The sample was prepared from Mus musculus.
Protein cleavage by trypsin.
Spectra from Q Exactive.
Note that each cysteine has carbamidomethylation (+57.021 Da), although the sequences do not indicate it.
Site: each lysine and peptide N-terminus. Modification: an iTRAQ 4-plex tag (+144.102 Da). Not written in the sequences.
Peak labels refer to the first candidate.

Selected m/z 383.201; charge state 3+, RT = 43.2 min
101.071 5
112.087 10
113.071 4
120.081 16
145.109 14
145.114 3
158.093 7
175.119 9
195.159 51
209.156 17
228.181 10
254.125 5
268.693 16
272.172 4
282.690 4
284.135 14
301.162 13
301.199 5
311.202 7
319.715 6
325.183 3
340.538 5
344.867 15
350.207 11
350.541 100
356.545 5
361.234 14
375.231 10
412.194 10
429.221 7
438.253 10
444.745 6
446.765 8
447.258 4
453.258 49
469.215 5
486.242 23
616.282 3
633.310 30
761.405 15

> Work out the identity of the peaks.
* 101.071 = Q immonium
* 112.087 = R-17 immonium
* 120.081 = F immonium
* 145.109 = cleaved tag
* 158.093 = y1-17
* 175.119 = y1
* 209.156 = b1^2
* 282.690 = b2^2
* 301.162 = y3-98
* 311.202 = b3^2
* 350.541 = p-98^3
* 375.231 = b4^2
* 429.221 = y4-98
* 438.253 = b6-98^2
* 486.242 = y5-98
* 633.310 = y6-98

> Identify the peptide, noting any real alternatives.
- KFGQGS(ph)R | 99%

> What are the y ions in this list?
y1.

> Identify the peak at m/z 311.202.
m/z 311.202: b3^2, the first 3 residues (KFG), charge 2+.